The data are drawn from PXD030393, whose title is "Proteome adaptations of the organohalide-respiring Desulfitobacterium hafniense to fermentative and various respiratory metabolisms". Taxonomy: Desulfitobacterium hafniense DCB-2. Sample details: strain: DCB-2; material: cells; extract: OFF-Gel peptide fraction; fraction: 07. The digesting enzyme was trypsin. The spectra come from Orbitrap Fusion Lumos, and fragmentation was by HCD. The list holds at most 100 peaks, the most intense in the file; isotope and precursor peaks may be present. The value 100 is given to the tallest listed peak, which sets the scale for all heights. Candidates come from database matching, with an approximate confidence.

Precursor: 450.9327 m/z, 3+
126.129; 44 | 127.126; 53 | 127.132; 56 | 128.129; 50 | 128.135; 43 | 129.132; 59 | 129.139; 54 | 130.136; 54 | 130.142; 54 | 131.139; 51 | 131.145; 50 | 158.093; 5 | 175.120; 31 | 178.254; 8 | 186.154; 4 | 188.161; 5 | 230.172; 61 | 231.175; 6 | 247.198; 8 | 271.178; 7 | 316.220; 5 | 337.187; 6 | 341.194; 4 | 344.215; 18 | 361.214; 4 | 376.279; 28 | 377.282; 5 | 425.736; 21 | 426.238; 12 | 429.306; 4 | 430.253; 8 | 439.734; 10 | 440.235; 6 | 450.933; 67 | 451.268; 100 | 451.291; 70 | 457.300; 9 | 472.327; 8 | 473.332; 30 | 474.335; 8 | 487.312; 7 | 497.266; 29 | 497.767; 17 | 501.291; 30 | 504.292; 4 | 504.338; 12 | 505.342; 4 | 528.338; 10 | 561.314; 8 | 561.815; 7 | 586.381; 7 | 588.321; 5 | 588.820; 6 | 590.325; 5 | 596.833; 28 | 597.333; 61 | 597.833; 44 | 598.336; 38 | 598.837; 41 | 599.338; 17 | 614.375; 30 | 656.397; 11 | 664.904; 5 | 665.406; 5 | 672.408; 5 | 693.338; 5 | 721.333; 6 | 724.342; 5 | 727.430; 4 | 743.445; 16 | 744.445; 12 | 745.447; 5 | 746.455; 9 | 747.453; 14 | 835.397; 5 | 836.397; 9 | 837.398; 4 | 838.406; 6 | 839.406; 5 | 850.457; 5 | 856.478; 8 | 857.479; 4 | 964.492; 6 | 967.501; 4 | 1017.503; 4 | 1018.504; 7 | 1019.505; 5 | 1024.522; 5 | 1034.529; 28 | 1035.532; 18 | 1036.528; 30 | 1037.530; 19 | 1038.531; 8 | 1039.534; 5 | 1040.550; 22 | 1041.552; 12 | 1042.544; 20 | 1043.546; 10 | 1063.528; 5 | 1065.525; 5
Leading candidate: [TMT6plex]-NLAQAEPK[TMT6plex] plus a sodium ion in place of a proton (+21.982 Da), site not determined, toss-up
Measured neutral mass: 1349.776 Da
Fragment annotation: 376.28 is y1 | 473.33 is y2 | 504.29 is y7++ | 344.22 is b1 | 457.30 is b2 | 528.34 is b3 | 656.40 is b4 | 727.43 is b5 | 316.22 is a1 | 429.31 is a2 | 450.93 is precursor+++ | 230.17 is whole tag | 126.13 is reporter | 127.13 is reporter | 127.13 is reporter | 128.13 is reporter | 128.14 is reporter | 129.13 is reporter | 129.14 is reporter | 130.14 is reporter | 130.14 is reporter | 131.14 is reporter | 131.15 is reporter | 231.18 is whole tag isotope | 377.28 is y1 isotope | 451.27 is precursor+++ isotope | 474.34 is y2 isotope